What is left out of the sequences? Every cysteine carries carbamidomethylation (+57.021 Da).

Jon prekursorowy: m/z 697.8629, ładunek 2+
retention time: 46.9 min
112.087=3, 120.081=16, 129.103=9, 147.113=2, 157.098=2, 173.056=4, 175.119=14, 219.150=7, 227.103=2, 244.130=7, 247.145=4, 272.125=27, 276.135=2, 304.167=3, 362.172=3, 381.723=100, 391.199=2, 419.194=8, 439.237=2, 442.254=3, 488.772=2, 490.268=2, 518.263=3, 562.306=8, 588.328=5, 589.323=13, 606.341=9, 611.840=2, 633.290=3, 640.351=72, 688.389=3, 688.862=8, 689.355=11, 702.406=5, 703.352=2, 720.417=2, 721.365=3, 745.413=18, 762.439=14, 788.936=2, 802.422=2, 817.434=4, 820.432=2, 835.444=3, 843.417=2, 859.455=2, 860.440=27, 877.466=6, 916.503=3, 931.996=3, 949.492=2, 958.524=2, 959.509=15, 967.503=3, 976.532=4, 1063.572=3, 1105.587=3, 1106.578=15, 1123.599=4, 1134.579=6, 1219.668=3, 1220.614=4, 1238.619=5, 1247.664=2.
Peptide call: N(+0.98)GVFVDGVFQRR
Conf.: 0.99
Competing matches: n/a
Elemental formula: C62H95N19O18 | Calculated mass: 1393.7102 Da | Error: +0.7 ppm | Share of listed intensity explained: 86% | Bonds covered: 7 of 11 | Protein: Forkhead box protein K2 (FOXK2, Q01167) | Neutral mass: 1393.711 Da | Residues whose order the peaks leave open: G7-R11
Assignments: 175.119 is y1, 762.439 is y6, 381.723 is y6^2, 877.466 is y7, 439.237 is y7^2, 976.532 is y8, 488.772 is y8^2, 1123.599 is y9, 562.306 is y9^2, 611.840 is y10^2, 640.351 is y11^2, 173.056 is b2, 272.125 is b3, 419.194 is b4, 518.263 is b5, 633.290 is b6, 1220.614 is b11, 442.254 is y3-NH3, 589.323 is y4-NH3, 688.389 is y5-NH3, 745.413 is y6-NH3, 859.455 is y7-H2O, 860.440 is y7-NH3, 958.524 is y8-H2O, 959.509 is y8-NH3, 1105.587 is y9-H2O, 1106.578 is y9-NH3, 244.130 is a3, 391.199 is a4, 490.268 is a5, 688.862 is parent-H2O^2, 689.355 is parent-NH3^2, 129.103 is int(GV-CO), 157.098 is int(GV), 219.150 is int(VF-CO), 247.145 is int(VF), 276.135 is int(FQ), 304.167 is int(GVF), 362.172 is int(FVD), 112.087 is immonium R-NH3, 120.081 is immonium F

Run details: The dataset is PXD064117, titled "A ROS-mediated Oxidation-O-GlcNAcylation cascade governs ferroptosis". The specimen is from Homo sapiens. The protease used was trypsin. Setup: Orbitrap Fusion Lumos, HCD.